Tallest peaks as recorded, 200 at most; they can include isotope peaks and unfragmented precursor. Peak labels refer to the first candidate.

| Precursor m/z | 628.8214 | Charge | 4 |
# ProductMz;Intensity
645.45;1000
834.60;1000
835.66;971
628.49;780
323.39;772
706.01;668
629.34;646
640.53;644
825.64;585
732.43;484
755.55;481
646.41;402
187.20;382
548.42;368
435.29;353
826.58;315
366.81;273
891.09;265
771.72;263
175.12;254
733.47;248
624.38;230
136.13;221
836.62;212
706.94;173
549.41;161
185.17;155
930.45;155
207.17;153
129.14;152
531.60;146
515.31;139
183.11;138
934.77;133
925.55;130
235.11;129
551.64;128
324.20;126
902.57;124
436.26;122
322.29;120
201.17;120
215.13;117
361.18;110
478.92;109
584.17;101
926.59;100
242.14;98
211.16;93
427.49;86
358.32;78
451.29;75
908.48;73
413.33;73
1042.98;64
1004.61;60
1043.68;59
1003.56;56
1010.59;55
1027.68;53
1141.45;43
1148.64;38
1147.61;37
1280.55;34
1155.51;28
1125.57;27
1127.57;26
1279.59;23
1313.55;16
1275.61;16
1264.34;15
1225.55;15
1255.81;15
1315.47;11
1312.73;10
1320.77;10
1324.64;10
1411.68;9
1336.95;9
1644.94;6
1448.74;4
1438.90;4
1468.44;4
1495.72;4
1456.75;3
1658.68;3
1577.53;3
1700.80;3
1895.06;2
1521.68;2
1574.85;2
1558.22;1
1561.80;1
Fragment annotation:
y1 +R	175.12
y2 +F	322.29
y3 +L	435.29
y4 +L	548.42
y5 +P	645.45
y5++	323.39
y6 +S	732.43
y6++	366.81
y8 +GL	902.57
y9 +T	1003.56
b3 +SGP	242.14
b12	1279.59
b12++	640.53
b12+++	427.49
b13++ +M	706.01
b14++ +V	755.55
b16++ +TG	834.60
b17++ +L	891.09
b18++ +S	934.77
b11-NH3	1147.61
b16-H2O++	825.64
prec-H2O++++	624.38
y3 M+1	436.26
y4 M+1	549.41
y5 M+1	646.41
y6 M+1	733.47
First choice: SGPLGHDSREQDMVTGLSPLLFR - very high
Modifications: none
Elemental formula: C108H174N32O35S
Precursor error: +1.0 ppm
Matched intensity: 55%
Bond coverage: 12 of 22
Species: Mus musculus
Order not shown by the fragments: S1-P3, L4-D12

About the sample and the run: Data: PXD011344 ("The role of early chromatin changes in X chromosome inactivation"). The sample was prepared from Mus musculus. The sample: strain: TX1072 female embryonic stem cell line or derived clone; material: embryonic stem cell nuclear extract; extract: anti-FLAG immunoprecipitation, on-bead digest. Peptides were generated by digestion with trypsin. The mass spectrometer used was Orbitrap Fusion, with HCD as the fragmentation method. Low-resolution MS/MS; allow 0.5 m/z on fragment masses.